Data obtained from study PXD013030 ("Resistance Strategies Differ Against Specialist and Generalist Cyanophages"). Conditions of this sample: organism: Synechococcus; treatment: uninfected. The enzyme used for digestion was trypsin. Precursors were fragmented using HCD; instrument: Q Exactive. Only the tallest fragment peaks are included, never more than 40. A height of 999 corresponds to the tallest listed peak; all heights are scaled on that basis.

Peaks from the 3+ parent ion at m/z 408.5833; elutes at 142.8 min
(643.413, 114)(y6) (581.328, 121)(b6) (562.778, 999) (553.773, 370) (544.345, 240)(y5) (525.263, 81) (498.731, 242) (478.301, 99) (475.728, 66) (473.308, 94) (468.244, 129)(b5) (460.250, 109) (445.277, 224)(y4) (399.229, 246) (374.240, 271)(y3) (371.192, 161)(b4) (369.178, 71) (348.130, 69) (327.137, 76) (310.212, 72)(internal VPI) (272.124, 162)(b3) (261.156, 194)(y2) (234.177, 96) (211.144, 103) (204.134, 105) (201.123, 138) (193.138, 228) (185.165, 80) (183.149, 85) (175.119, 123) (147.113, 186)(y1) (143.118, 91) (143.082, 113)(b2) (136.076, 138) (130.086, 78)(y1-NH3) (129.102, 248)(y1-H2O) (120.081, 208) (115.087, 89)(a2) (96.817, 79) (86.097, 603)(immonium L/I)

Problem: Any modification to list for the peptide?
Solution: No modifications to list.

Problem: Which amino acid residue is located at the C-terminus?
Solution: K, that is, lysine.

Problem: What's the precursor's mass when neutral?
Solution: It is 1222.728 Da, since (m/z − 1.00728) × 3 gives that value.

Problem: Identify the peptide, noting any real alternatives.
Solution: AAEVPIVVAINK
Estimated probability: 99%
Competing matches: none close